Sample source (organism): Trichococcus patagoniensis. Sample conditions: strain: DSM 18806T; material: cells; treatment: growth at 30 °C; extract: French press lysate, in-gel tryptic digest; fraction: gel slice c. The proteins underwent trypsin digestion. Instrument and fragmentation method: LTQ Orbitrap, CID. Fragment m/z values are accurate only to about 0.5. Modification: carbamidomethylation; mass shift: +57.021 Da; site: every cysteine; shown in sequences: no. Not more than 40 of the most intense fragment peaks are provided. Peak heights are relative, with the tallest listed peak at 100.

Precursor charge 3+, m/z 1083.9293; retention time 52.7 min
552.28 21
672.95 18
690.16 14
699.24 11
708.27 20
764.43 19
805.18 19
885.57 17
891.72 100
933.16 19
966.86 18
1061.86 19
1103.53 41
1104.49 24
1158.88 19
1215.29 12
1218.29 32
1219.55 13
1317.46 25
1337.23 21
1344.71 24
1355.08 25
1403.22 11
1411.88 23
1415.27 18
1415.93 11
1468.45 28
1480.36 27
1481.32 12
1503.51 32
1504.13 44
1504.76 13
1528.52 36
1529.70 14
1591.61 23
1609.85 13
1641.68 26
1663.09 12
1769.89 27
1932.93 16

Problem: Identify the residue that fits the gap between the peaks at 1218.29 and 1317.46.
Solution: Spacing 99.17 -> valine (V), residue mass 99.07.

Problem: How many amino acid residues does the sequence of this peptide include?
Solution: 29 residues.

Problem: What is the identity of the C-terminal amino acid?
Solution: The residue is lysine (K).

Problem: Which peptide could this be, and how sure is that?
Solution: AVEYDPNRTANIALIQYVDGIKTYIIAPK (near certain)

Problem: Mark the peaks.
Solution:
y10^2	552.28
b12^2	672.95
b13^2	708.27
b14^2	764.43
y7	805.18
b16^2 or y24-H2O^3	885.57
y24^3	891.72
y8	933.16
b17^2	966.86
y10	1103.53
y10 iso1	1104.49
b21^2	1158.88
y11	1218.29
y12	1317.46
b24^2	1355.08
b25-NH3^2 or b25-H2O^2	1403.22
b25^2	1411.88
b13	1415.27
b26^2	1468.45
y13	1480.36
y13 iso1	1481.32
b27^2	1504.13
b14	1528.52
b14 iso1	1529.70
y14-NH3	1591.61
b15	1641.68
b16	1769.89
b17	1932.93